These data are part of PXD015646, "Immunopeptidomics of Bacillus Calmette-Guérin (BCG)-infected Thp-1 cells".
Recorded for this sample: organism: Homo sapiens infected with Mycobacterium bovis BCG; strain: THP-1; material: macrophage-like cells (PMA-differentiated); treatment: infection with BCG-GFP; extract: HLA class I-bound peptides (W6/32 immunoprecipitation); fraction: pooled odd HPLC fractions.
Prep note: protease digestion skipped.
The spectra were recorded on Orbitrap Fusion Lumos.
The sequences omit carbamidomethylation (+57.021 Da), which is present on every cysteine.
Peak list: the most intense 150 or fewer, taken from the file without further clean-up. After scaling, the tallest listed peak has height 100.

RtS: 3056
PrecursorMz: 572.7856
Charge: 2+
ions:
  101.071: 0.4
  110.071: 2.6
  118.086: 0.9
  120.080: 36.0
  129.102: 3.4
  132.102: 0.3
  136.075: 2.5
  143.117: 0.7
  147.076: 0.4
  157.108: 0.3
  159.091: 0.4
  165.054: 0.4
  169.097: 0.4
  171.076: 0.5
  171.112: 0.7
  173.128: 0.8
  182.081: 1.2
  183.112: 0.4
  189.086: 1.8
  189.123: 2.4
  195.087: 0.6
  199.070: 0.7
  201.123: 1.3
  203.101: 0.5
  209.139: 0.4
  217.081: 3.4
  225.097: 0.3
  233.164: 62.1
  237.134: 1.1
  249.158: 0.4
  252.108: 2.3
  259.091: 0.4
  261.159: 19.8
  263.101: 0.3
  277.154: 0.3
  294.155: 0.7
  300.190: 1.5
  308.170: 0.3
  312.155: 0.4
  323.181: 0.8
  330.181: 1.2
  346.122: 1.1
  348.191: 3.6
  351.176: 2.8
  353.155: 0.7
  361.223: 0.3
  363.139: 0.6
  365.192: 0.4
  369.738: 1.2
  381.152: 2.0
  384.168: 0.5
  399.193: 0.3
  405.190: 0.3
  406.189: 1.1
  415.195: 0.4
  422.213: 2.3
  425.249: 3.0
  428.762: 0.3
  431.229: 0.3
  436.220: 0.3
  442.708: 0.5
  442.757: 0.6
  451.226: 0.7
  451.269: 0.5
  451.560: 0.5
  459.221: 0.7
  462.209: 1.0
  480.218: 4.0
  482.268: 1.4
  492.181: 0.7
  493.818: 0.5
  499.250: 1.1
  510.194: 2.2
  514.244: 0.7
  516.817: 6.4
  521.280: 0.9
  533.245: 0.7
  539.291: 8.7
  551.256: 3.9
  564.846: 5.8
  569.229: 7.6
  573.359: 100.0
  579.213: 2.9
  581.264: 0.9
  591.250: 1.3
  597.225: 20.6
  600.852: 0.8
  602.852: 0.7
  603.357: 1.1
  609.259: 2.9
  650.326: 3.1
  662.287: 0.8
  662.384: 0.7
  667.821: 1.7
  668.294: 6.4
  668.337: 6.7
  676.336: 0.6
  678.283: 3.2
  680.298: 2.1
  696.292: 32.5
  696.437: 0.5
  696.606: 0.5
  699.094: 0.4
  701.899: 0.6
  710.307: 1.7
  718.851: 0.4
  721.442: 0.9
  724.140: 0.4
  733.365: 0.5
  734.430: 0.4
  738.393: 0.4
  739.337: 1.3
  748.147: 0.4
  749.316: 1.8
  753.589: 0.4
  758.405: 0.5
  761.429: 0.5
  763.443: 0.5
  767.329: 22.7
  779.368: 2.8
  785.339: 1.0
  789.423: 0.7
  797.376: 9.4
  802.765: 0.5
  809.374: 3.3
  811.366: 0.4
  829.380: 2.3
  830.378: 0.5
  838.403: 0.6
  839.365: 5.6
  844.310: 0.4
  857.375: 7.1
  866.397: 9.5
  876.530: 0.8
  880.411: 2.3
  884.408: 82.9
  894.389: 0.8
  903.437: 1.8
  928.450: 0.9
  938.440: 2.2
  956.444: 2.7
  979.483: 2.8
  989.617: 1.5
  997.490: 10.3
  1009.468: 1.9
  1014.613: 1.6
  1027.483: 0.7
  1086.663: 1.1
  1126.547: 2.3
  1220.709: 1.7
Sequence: FLSEEGGHVAV
Probability: 99%
Mods: none | Theoretical neutral mass: 1143.5560 Da | Error: +0.5 ppm | Share of listed intensity explained: 52% | Bond coverage: 10 of 10 | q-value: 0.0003 | Source protein: 6-phosphofructo-2-kinase/fructose-2,6-bisphosphatase 4 (PFKFB4, Q16877) | Measured neutral mass: 1143.557 Da
Explained peaks: 110.071 imm. H, 118.086 y1, 120.080 imm. F, 171.112 y2-18, 173.128 internal LS-28, 183.112 internal LS-18, 189.086 internal SE-28, 189.123 y2, 195.087 internal GH, 199.070 internal SE-18, 201.123 internal LS, 209.139 internal HV-28, 217.081 internal SE, 233.164 a2, 237.134 internal HV, 252.108 internal GGH, 259.091 internal EE, 261.159 b2, 294.155 internal GHV, 308.170 internal HVA, 330.181 b3-18, 346.122 internal SEE, 348.191 b3, 351.176 internal GGHV, 365.192 internal GHVA, 381.152 internal EGGH, 399.193 y8^2+, 425.249 y4, 442.708 y9^2+, 459.221 b4-18, 482.268 y5, 499.250 y10^2+, 514.244 b10^2+, 539.291 y6, 650.326 y7-18, 668.337 y7, 779.368 y8-18, 797.376 y8, 829.380 a8, 830.378 a8 iso1, 839.365 b8-18, 857.375 b8, 866.397 y9-18, 884.408 y9, 928.450 a9, 938.440 b9-18, 956.444 b9, 979.483 y10-18, 997.490 y10, 1009.468 b10-18, 1027.483 b10